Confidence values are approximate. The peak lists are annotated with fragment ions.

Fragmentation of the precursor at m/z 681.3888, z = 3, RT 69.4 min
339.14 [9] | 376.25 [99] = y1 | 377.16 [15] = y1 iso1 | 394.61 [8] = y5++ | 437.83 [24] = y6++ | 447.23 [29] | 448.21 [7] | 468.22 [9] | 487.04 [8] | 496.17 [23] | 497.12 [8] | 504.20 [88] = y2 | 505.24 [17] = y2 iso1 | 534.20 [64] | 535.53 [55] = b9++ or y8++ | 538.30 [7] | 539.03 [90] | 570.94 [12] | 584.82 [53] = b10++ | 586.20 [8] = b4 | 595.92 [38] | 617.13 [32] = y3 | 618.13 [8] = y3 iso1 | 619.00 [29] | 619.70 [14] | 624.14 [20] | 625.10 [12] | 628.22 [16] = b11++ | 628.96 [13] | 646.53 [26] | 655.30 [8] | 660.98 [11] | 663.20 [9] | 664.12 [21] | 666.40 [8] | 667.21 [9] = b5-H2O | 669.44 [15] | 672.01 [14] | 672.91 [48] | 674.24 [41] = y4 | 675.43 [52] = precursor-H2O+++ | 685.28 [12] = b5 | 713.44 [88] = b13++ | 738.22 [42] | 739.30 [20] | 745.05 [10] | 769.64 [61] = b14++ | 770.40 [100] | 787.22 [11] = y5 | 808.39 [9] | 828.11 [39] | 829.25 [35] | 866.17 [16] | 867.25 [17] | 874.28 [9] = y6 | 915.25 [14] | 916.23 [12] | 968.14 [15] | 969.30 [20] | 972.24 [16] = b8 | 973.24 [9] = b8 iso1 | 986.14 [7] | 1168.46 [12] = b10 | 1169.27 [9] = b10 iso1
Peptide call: (tmt)-EAGVVN(deam)GDPVSLGIQK(tmt)
Confidence: 0.95
Other possibilities: none
Formula: C84[13C]8H154N20[15N]2O29 | Bonds covered: 9 of 15 | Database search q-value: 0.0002 | Precursor neutral mass: 2041.145 Da | Stretches of unproven order: E1-V4, N6-D8, P9-V10

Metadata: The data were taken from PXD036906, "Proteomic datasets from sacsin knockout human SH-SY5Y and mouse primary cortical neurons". Species of origin: Mus musculus. The proteins underwent trypsin digestion. Dissociation method: CID. Fragment m/z values are accurate only to about 0.5.